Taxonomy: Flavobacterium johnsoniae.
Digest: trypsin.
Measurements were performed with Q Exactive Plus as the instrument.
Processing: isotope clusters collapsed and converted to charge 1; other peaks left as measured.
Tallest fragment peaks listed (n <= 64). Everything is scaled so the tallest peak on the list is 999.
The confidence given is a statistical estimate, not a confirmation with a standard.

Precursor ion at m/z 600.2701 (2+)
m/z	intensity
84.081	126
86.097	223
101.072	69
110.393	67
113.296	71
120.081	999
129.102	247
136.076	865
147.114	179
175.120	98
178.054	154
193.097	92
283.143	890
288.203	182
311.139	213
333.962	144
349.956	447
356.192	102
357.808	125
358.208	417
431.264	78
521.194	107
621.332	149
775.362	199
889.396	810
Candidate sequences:
- FYNSDNTPNK, probability 90%
Modifications: none | Share of listed intensity explained: 70% | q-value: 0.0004 | Taxon: Flavobacterium johnsoniae | Neutral mass: 1198.526 Da | Order taken from the database: F1-Y2, S4-T7, P8-N9
Identified fragments: 84.081 K-NH3 immonium | 120.081 F immonium | 129.102 y1-H2O+ | 136.076 Y immonium | 147.114 y1+ | 283.143 a2+ | 311.139 b2+ | 358.208 y3+ | 775.362 y7+ | 889.396 y8+